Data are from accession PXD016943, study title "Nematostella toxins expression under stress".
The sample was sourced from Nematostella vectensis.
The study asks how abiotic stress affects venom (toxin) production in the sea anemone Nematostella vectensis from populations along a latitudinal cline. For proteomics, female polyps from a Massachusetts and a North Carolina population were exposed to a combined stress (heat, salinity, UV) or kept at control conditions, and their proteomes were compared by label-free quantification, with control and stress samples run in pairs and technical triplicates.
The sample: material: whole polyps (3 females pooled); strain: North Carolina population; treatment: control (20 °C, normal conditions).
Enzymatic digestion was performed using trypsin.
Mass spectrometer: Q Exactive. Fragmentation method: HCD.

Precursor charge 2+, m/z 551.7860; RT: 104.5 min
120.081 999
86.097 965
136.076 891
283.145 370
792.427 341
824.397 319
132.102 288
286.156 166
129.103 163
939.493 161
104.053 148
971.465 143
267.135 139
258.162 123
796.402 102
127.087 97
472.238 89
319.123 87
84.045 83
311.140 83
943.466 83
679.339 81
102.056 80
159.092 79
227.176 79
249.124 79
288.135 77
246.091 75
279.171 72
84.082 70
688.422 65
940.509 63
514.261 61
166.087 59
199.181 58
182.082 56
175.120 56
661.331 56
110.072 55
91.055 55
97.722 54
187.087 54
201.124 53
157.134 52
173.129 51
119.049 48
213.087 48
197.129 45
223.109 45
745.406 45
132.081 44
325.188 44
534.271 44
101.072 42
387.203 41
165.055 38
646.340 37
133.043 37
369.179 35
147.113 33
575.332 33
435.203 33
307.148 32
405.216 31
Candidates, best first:
1. YFIRDEFL (prob. 99%)
Molecular formula: C54H75N11O14; Monoisotopic mass: 1101.5495 Da; Share of listed intensity explained: 64%; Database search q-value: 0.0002; Observed mass: 1101.557 Da; Residues whose order the peaks leave open: R4-E6
Fragment annotation:
120.081 999 imm. F
86.097 965 imm. L/I
136.076 891 imm. Y
283.145 370 a2
792.427 341 y6
824.397 319 b6
132.102 288 y1
286.156 166 ?
129.103 163 ?
939.493 161 y7
104.053 148 ?
971.465 143 b7
267.135 139 ?
258.162 123 ?
796.402 102 a6
127.087 97 ?
472.238 89 ?
319.123 87 ?
84.045 83 imm. E-H2O
311.140 83 b2
943.466 83 a7
679.339 81 y5
102.056 80 imm. E
159.092 79 ?
227.176 79 ?
249.124 79 ?
288.135 77 ?
246.091 75 ?
279.171 72 y2
84.082 70 ?
688.422 65 ?
940.509 63 ?
514.261 61 int(IRDE)
166.087 59 ?
199.181 58 ?
182.082 56 ?
175.120 56 ?
661.331 56 y5-H2O
110.072 55 ?
91.055 55 ?
97.722 54 ?
187.087 54 ?
201.124 53 ?
157.134 52 ?
173.129 51 ?
119.049 48 ?
213.087 48 ?
197.129 45 ?
223.109 45 ?
745.406 45 ?
132.081 44 ?
325.188 44 ?
534.271 44 ?
101.072 42 ?
387.203 41 ?
165.055 38 ?
646.340 37 ?
133.043 37 ?
369.179 35 ?
147.113 33 ?
575.332 33 ?
435.203 33 ?
307.148 32 ?
405.216 31 ?